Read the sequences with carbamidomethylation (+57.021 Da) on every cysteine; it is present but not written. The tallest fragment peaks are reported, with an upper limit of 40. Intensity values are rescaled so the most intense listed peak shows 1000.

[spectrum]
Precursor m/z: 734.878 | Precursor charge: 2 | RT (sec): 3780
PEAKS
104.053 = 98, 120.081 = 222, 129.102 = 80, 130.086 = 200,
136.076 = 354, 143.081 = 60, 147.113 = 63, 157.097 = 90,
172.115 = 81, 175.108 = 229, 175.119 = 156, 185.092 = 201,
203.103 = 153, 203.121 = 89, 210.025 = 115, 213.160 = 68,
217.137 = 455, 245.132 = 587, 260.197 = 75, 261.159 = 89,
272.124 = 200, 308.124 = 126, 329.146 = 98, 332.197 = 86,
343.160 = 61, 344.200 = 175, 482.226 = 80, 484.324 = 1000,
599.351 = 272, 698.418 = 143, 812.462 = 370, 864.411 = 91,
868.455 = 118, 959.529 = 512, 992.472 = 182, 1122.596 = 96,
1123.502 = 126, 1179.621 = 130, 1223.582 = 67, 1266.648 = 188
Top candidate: TTSGYFNVDPVLR, probability 0.99
Mods: none
Chemical formula: C66H101N17O21
Calculated mass: 1467.7358 Da
Matched intensity: 60%
Bonds covered: 9 of 12
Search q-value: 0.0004
From protein: Glycogen debranching enzyme (PLOB_00018572, A0ABN8RCC2)
Protein's organism: Porites lobata
Measured neutral mass: 1467.741 Da
Stretches of unproven order: P10-L12
Ions assigned: 175.12 = y1, 484.32 = y4, 599.35 = y5, 698.42 = y6, 812.46 = y7, 959.53 = y8, 1122.60 = y9, 1179.62 = y10, 1266.65 = y11, 203.10 = b2, 185.09 = b2-H2O, 272.12 = b3-H2O, 329.15 = b4-H2O, 175.11 = a2, 213.16 = internal VL, 308.12 = internal SGY, 120.08 = imm(F), 136.08 = imm(Y)

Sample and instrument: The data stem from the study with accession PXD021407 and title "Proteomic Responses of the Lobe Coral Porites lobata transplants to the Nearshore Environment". The biological source of the sample is Porites lobata. Reciprocal transplant experiment with lobe coral colonies from a polluted nearshore site and a less polluted offshore site, testing whether the populations are locally adapted. Fragments of three colonies per population were back- or cross-transplanted for 30 days (4 origin-by-site treatments) and the coral host proteome was compared. Conditions of this sample: material: coral fragment; extract: host S9 post-mitochondrial protein fraction, tryptic digest. Proteins were digested with trypsin. MS/MS on Q Exactive, fragmentation by HCD.